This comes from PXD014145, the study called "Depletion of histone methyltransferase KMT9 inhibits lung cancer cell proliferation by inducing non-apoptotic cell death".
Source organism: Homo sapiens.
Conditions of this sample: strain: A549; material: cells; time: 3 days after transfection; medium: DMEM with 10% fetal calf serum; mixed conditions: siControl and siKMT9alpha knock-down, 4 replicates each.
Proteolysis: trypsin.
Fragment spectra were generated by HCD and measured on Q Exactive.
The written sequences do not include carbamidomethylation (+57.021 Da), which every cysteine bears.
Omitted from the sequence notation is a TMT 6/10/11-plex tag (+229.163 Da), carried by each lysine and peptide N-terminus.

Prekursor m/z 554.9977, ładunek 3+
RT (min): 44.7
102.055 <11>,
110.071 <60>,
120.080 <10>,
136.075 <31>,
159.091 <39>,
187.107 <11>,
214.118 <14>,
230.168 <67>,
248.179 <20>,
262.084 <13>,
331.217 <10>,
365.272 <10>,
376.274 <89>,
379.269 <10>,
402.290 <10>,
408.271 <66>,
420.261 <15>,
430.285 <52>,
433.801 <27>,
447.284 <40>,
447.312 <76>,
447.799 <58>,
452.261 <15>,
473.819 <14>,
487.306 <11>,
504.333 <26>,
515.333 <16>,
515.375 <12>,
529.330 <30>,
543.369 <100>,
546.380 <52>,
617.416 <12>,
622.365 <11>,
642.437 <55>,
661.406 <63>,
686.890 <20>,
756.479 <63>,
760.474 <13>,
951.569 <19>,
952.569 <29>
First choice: TVIVNM[Oxidation]VDVAK
Confidence: 90%
PTMs: oxidation on M6
Elemental formula: C68[13C]8H133N15[15N]2O21S
Theoretical neutral mass: 1661.9792 Da
Share of listed intensity explained: 53%
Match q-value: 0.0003
Measured neutral mass: 1661.971 Da
Ion assignments:
int(VN): 214.118
whole tag: 230.168
int(NM[Oxidation]): 262.084
b1: 331.217
y1: 376.274
a2: 402.290
b2: 430.285
y2: 447.312
a3: 515.375
b3: 543.369
y3: 546.380
b4: 642.437
y4: 661.406
b5: 756.479
y5: 760.474